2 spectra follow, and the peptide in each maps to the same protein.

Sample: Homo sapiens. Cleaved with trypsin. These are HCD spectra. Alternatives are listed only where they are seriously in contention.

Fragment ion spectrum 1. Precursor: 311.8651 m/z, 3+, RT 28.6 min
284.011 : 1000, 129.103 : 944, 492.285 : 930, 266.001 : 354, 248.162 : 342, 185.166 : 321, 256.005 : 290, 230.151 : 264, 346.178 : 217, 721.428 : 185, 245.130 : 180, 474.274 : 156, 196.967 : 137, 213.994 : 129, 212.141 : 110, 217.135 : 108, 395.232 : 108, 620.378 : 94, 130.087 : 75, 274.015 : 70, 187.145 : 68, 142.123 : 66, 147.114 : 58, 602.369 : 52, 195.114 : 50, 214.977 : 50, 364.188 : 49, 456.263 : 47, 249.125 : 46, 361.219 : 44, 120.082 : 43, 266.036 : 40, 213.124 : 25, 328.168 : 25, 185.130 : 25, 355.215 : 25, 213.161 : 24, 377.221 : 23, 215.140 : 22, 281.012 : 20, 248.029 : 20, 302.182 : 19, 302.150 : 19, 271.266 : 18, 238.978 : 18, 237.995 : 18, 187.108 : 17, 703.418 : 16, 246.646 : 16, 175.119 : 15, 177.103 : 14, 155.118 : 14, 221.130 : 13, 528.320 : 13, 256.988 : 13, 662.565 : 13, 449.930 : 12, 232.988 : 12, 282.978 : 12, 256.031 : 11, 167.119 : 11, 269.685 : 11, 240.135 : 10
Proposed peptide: VITKPFTK (high, 99%)
Fragment assignments: 120.082 (F immonium); 129.103 (y(1)-H2O); 130.087 (y(1)-NH3); 147.114 (y(1)); 185.166 (a(2)); 213.161 (b(2)); 230.151 (y(2)-H2O); 246.646 (y(4)^2+); 248.162 (y(2)); 302.182 (y(5)-NH3^2+); 328.168 (int. PFT-H2O); 346.178 (int. PFT); 361.219 (y(6)^2+); 377.221 (y(3)-H2O); 395.232 (y(3)); 474.274 (y(4)-H2O); 492.285 (y(4)); 602.369 (y(5)-H2O); 620.378 (y(5)); 703.418 (y(6)-H2O); 721.428 (y(6))

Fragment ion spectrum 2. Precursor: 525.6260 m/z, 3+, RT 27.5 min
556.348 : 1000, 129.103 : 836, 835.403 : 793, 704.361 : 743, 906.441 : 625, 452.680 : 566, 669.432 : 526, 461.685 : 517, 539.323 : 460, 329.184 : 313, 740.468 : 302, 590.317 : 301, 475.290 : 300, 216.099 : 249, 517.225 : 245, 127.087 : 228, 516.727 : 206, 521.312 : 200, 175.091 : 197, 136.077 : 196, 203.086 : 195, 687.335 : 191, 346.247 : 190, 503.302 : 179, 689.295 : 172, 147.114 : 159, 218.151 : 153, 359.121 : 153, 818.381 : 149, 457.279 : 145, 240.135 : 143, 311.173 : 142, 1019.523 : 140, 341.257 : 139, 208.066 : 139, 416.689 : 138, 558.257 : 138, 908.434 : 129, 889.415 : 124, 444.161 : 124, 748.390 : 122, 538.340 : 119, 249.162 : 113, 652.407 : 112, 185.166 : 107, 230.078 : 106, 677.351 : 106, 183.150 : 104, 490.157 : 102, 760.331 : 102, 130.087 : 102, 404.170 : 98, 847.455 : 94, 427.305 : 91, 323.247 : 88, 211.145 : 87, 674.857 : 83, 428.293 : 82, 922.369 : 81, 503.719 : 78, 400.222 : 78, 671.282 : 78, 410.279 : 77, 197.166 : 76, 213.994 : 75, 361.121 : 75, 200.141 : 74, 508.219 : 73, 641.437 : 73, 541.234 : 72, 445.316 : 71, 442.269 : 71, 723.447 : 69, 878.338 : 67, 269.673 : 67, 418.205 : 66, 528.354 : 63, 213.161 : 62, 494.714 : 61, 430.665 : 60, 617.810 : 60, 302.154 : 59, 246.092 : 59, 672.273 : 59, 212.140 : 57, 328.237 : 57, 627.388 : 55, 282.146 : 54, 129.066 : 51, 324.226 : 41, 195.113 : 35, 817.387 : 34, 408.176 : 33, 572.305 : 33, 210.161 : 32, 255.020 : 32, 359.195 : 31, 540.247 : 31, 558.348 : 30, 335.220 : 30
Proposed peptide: KVISQIAMNDEKAK (high, 99%)
Fragment assignments: 129.103 (y(1)-H2O); 130.087 (y(1)-NH3); 147.114 (y(1)); 175.091 (int. AM-CO); 185.166 (int. VI-CO); 200.141 (y(2)-H2O); 203.086 (int. AM); 210.161 (b(2)-H2O); 211.145 (b(2)-NH3); 213.161 (int. VI); 216.099 (int. SQ); 218.151 (y(2)); 230.078 (int. ND); 246.092 (int. MN); 269.673 (b(5)-H2O^2+); 311.173 (int. ISQ-H2O); 323.247 (b(3)-H2O); 324.226 (b(3)-NH3); 328.237 (y(3)-H2O); 329.184 (int. ISQ); 335.220 (b(6)^2+); 341.257 (b(3)); 346.247 (y(3)); 359.121 (int. NDE); 361.121 (int. MND); 400.222 (int. SQIA); 410.279 (b(4)-H2O); 418.205 (y(7)^2+); 428.293 (b(4)); 442.269 (int. ISQI); 457.279 (y(4)-H2O); 475.290 (y(4)); 528.354 (a(5)); 538.340 (b(5)-H2O); 539.323 (b(5)-NH3); 556.348 (b(5)); 572.305 (y(5)-H2O); 590.317 (y(5)); 617.810 (y(11)^2+); 641.437 (a(6)); 652.407 (b(6)-NH3); 669.432 (b(6)); 687.335 (y(6)-NH3); 704.361 (y(6)); 723.447 (b(7)-NH3); 740.468 (b(7)); 817.387 (y(7)-H2O); 818.381 (y(7)-NH3); 835.403 (y(7)); 889.415 (y(8)-NH3); 906.441 (y(8)); 1019.523 (y(9))

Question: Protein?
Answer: Sodium-dependent phosphate transport protein 2B (SLC34A2, O95436).

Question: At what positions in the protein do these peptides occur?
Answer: VITKPFTK (266-273), KVISQIAMNDEKAK (281-294).

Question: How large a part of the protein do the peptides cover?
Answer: The covered part amounts to 22 of 690 residues (3%).